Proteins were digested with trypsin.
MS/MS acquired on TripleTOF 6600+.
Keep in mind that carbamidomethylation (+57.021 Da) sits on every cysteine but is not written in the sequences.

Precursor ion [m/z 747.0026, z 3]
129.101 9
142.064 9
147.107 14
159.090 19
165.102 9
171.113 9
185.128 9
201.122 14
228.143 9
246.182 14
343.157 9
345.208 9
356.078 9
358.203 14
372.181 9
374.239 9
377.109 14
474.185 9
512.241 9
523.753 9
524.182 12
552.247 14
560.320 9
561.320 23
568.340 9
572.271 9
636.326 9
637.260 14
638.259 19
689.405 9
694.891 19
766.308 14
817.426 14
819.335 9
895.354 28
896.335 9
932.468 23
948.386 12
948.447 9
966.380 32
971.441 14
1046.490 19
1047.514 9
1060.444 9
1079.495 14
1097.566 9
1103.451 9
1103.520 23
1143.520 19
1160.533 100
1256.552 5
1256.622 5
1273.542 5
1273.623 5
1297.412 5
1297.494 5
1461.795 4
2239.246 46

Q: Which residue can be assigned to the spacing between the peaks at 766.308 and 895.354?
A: That is a gap of 129.046, so it matches glutamate (E) (residue mass 129.043).

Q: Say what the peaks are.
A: 246.182 = y2+ +VK, 374.239 = y3+ +Q, 560.320 = y4+ +W, 817.426 = y6+ +EQ, 1046.490 = y8+ +ND, 523.753 = y8++, 1103.520 = y9+ +G, 1160.533 = y10+ +G, 1273.623 = y11+ +L, 524.182 = b4+, 637.260 = b5+ +I, 766.308 = b6+ +E, 895.354 = b7+ +E, 966.380 = b8+ +A, 129.101 = y1-H2O+, 1143.520 = y10-NH3+, 948.386 = b8-H2O+, 171.113 = LG internal, 185.128 = AL internal, 159.090 = Imm-W

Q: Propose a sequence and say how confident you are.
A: FCSEIEEALGGNDEQWQVK
Match confidence: confident, 99%

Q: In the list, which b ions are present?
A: b4, b5, b6, b7 and b8.

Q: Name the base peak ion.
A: m/z 1160.533: y10+, the last 10 residues (GGNDEQWQVK), charge 1+.

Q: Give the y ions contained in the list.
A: y2, y3, y4, y6, y8, y9, y10 and y11.